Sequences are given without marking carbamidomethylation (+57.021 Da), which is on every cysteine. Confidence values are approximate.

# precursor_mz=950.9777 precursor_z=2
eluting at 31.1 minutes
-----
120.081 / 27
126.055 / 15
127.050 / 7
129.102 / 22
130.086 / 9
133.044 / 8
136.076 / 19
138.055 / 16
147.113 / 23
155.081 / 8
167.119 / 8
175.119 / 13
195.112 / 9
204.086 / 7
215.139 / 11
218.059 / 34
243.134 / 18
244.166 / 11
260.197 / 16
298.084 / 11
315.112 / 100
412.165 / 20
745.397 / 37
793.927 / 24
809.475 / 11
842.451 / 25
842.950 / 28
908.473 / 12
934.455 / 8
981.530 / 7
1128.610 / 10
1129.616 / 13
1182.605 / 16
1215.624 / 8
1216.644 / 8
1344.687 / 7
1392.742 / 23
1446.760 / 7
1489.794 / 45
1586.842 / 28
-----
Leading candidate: CGPPPPISNGDTTSFLLK (prob. 0.99)
Mods: only the fixed ones; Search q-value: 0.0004; Neutral mass: 1899.941 Da; Order taken from the database: C1-G2, P6-I7, S8-N9, G10-D11, T12-L16
Annotated peaks:
315.112  b3
1489.794  y14
745.397  y14++
218.059  b2
842.950  y16++ isotope
1586.842  y15
120.081  immonium F
842.451  y16++
793.927  y15++
1392.742  y13
147.113  y1
129.102  y1-H2O
412.165  b4
260.197  y2
1182.605  y11
809.475  y7
195.112  int PP
130.086  y1-NH3
133.044  a1
167.119  int PP-CO
155.081  int GP
981.530  y9

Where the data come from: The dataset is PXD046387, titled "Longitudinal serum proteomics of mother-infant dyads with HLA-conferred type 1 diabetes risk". The sample comes from Homo sapiens. The sample: material: serum; clinical group: HLA-conferred type 1 diabetes risk. Peptides were produced with trypsin as the protease. Recorded with HCD fragmentation (instrument: Q Exactive HF).